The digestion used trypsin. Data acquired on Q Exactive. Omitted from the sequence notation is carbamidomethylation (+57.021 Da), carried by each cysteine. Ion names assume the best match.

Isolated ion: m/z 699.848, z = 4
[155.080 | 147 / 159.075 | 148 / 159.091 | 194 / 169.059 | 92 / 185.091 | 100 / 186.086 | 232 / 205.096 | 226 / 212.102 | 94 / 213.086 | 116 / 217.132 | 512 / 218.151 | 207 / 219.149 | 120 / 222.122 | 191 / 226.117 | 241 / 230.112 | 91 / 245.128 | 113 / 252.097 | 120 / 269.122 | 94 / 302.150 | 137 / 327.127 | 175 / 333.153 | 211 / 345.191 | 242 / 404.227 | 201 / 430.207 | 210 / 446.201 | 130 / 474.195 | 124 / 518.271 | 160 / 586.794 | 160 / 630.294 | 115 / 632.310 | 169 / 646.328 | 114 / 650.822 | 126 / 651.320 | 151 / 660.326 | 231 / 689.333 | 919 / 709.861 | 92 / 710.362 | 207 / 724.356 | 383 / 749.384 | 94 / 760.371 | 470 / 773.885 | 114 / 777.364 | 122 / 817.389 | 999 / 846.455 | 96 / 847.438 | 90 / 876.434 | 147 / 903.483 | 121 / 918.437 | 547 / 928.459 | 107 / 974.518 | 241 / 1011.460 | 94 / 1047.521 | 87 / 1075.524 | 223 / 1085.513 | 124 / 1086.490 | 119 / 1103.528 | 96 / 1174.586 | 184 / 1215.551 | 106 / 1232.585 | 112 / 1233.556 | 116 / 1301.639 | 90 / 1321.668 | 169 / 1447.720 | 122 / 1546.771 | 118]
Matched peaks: 218.151 (y2), 404.227 (y3), 518.271 (y4), 632.310 (y5), 689.333 (y6), 760.371 (y7), 817.389 (y8), 918.437 (y9), 1103.528 (y11), 660.326 (y18(3+)), 226.117 (b3), 430.207 (b5), 974.518 (b9), 650.822 (b12(2+)), 1447.720 (b13), 724.356 (b13(2+)), 1546.771 (b14), 773.885 (b14(2+)), 1085.513 (y11-18), 1086.490 (y11-17), 1232.585 (y12-18), 1233.556 (y12-17), 155.080 (int. GP), 159.075 (int. TG), 185.091 (int. PD-28), 186.086 (int. GQ), 205.096 (int. FG), 212.102 (int. QT-18), 213.086 (int. PD), 217.132 (int. PF-28), 230.112 (int. QT), 245.128 (int. PF), 302.150 (int. GPF), 327.127 (int. PDN), 333.153 (int. FGQ), 474.195 (int. PDNF), 159.091 (imm W), 651.320 (b12(2+) isotope)
Proposed peptide: AGPFGQLFRPDNFVFGQTGAGNNWAK (0.99)
Intensity explained: 72% | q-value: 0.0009 | Precursor neutral mass: 2795.363 Da